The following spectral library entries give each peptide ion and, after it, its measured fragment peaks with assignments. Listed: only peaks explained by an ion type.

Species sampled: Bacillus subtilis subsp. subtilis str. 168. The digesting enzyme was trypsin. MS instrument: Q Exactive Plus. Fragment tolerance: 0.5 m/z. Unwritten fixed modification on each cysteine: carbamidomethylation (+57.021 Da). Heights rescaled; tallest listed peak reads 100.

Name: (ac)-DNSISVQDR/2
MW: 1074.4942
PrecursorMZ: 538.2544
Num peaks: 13
175.23 2 y1
254.02 3 b2-H2O
290.27 5 y2
341.16 11 b3-H2O
359.22 13 b3
418.25 25 y3
459.96 6 y8++
559.35 3 b5
604.41 100 y5
605.29 5 y5 isotope
717.41 21 y6
718.24 1 y6 isotope
804.62 13 y7
Match confidence: 85%